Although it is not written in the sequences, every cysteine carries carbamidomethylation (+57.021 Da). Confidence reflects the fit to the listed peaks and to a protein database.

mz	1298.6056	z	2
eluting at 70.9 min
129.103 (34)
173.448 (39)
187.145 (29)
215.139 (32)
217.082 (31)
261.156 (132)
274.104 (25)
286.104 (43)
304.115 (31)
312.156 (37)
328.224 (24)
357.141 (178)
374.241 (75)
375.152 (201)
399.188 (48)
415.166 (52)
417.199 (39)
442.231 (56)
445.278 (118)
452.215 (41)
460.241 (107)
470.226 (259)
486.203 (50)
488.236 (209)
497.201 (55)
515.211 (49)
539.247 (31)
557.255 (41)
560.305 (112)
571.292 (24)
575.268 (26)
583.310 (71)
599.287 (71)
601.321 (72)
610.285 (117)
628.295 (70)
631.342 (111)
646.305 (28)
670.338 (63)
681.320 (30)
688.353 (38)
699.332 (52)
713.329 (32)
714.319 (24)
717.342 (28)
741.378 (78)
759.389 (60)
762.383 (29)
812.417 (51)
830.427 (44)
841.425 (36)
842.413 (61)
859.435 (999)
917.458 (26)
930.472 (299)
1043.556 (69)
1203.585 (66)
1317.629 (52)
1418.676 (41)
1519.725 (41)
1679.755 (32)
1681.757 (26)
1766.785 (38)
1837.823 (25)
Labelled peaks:
129.103  y_1-H2O
187.145  int. TI-CO
215.139  int. TI
217.082  int. DT
261.156  y_2
274.104  b_3
286.104  int. SDT-H2O
304.115  int. SDT
328.224  int. TII
357.141  b_4-H2O
374.241  y_3
375.152  b_4
415.166  int. PMAD
417.199  int. SDTI
445.278  y_4
460.241  a_5
470.226  b_5-H2O
486.203  int. PMADA
488.236  b_5
560.305  y_5
583.310  b_6-H2O
599.287  int. PMADAL
601.321  b_6
631.342  y_6
670.338  b_7-H2O
688.353  b_7
741.378  b_8-H2O
759.389  b_8
762.383  y_7
812.417  b_9-H2O
830.427  b_9
841.425  y_8-H2O
842.413  y_8-NH3
859.435  y_8
917.458  b_10
930.472  y_9
1043.556  y_10
1203.585  y_11
1317.629  y_12
1418.676  y_13
1519.725  y_14
1679.755  y_15
1766.785  y_16
1837.823  y_17
Likeliest peptide: ASDTIISAASCTTNCLAPMADALNK
Reliability: 0.99
Could also be: nothing close
Modifications: only the fixed ones
Intensity explained: 83%
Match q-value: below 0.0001
Observed mass: 2595.197 Da
Order taken from the database: A1-D3, N24-K25

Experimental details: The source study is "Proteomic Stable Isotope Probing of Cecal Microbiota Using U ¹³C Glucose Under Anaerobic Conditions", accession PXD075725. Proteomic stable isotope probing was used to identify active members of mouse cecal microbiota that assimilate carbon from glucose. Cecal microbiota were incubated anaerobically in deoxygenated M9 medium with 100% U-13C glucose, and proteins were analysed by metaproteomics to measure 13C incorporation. Conditions of this sample: organism: mouse cecal microbiota; treatment: 100% U-13C glucose labelling; medium: deoxygenated M9 medium with 0.3 g/L sodium thioglycolate; setting: anaerobic incubation. Protein cleavage by trypsin. Instrument: Orbitrap Fusion Lumos (fragmentation by HCD).